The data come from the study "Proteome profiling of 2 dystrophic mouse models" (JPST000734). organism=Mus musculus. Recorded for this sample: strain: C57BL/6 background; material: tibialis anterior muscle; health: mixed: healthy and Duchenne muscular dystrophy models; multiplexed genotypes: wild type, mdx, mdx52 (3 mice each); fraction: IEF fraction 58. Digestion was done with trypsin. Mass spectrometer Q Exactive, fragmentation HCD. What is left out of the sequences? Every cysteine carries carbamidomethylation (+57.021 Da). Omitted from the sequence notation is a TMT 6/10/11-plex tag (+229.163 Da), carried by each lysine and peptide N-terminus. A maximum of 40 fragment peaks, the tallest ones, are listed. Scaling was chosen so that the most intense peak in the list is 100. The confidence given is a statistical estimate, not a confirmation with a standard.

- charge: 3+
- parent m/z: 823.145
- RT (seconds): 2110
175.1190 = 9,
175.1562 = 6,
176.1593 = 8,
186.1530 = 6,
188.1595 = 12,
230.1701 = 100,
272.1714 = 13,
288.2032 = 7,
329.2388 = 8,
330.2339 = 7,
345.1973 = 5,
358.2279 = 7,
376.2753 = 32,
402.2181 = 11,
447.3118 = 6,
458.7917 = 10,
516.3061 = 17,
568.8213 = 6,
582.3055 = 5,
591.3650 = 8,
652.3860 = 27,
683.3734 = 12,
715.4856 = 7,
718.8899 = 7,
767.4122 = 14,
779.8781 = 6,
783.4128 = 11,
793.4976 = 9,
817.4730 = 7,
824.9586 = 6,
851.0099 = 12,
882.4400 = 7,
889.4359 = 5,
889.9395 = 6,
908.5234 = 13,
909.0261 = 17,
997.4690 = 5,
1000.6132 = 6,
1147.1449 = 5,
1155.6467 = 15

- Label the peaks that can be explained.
  y1+ 376.2753; y3+ 652.3860; y4+ 767.4122; y5+ 882.4400; y6+ 997.4690; b1+ 358.2279; b2+ 715.4856; b5+ 1000.6132; b8++ 793.4976; b9++ 851.0099; b10++ 908.5234; a1+ 330.2339; prec-NH3+++ 817.4730; cleaved tag 230.1701; b10++ isotope 909.0261

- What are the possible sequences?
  {"QKVGELKDDDFEK": 0.99}

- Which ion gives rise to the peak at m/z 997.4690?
  m/z 997.4690 is y6+: the last 6 residues (DDDFEK), charge 1+.

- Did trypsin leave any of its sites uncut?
  Cleavage was missed after K2 and K7, for a total of 2.